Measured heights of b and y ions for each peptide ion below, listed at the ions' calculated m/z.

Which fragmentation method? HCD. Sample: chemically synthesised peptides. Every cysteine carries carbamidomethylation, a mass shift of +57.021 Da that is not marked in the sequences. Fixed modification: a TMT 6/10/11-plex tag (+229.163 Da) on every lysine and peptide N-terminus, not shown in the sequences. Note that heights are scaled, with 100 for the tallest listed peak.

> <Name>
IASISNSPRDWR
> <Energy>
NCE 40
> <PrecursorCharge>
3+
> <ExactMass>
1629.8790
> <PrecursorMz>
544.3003
(175.119 : 31) [y_1]
(343.254 : 11) [b_1]
(361.198 : 100) [y_2]
(365.193 : 2) [y_5^2]
(414.291 : 14) [b_2]
(476.225 : 4) [y_3]
(501.323 : 36) [b_3]
(578.338 : 5) [b_9^2]
(609.305 : 1) [y_10^2]
(614.407 : 9) [b_4]
(635.851 : 21) [b_10^2]
(644.823 : 4) [y_11^2]
(701.440 : 8) [b_5]
(728.891 : 2) [b_11^2]
(815.482 : 4) [b_6]
(902.514 : 3) [b_7]
(930.454 : 2) [y_7]

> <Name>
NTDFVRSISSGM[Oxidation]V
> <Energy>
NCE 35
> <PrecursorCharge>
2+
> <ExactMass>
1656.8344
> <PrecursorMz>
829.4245
(118.086 : 4) [y_1]
(265.122 : 7) [y_2]
(344.213 : 31) [b_1]
(445.261 : 11) [b_2]
(481.766 : 25) [b_6^2]
(496.207 : 3) [y_5]
(525.282 : 13) [b_7^2]
(560.288 : 100) [b_3]
(581.825 : 11) [b_8^2]
(625.341 : 9) [b_9^2]
(668.857 : 13) [b_10^2]
(697.367 : 29) [b_11^2]
(707.356 : 23) [b_4]
(770.885 : 22) [b_12^2]
(806.425 : 33) [b_5]
(962.526 : 5) [b_6]
(1049.558 : 4) [b_7]
(1098.561 : 9) [y_10]
(1314.636 : 4) [y_12]
(1393.727 : 5) [b_11]

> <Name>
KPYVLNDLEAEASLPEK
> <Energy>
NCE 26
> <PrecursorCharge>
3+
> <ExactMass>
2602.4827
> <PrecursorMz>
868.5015
(294.218 : 1) [b_1^2]
(301.689 : 6) [y_3^2]
(358.231 : 1) [y_4^2]
(376.276 : 6) [y_1]
(473.810 : 2) [b_4^2]
(505.318 : 2) [y_2]
(530.352 : 3) [b_5^2]
(587.373 : 1) [b_6^2]
(587.428 : 3) [b_1]
(602.371 : 100) [y_3]
(644.887 : 20) [b_7^2]
(701.429 : 14) [b_8^2]
(715.455 : 13) [y_4]
(765.950 : 32) [b_9^2]
(801.469 : 27) [b_10^2]
(802.487 : 28) [y_5]
(865.990 : 44) [b_11^2]
(873.524 : 15) [y_6]
(901.509 : 41) [b_12^2]
(945.025 : 32) [b_13^2]
(1001.567 : 17) [b_14^2]
(1002.567 : 15) [y_7]
(1059.697 : 1) [b_5]
(1073.604 : 8) [y_8]
(1202.647 : 4) [y_9]
(1315.731 : 2) [y_10]
(1401.851 : 1) [b_8]

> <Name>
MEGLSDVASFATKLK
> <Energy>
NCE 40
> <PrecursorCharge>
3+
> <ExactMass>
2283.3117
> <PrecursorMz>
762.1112
(361.211 : 34) [b_1]
(376.276 : 50) [y_1]
(423.812 : 7) [y_3^2]
(474.336 : 11) [y_4^2]
(489.360 : 35) [y_2]
(490.253 : 36) [b_2]
(509.855 : 12) [y_5^2]
(547.275 : 42) [b_3]
(583.389 : 9) [y_6^2]
(626.905 : 10) [y_7^2]
(660.359 : 27) [b_4]
(662.424 : 9) [y_8^2]
(711.958 : 13) [y_9^2]
(747.391 : 12) [b_5]
(769.471 : 3) [y_10^2]
(812.987 : 5) [y_11^2]
(846.618 : 11) [y_3]
(862.418 : 100) [b_6]
(869.529 : 1) [y_12^2]
(898.040 : 5) [y_13^2]
(898.487 : 8) [b_13^2]
(947.665 : 15) [y_4]
(955.029 : 3) [b_14^2]
(961.486 : 20) [b_7]
(1018.703 : 14) [y_5]
(1032.523 : 15) [b_8]
(1119.555 : 10) [b_9]
(1165.771 : 7) [y_6]
(1252.803 : 10) [y_7]
(1266.624 : 3) [b_10]
(1323.840 : 9) [y_8]
(1337.661 : 5) [b_11]
(1422.908 : 2) [y_9]
(1438.708 : 2) [b_12]
(1537.935 : 1) [y_10]
(1624.967 : 2) [y_11]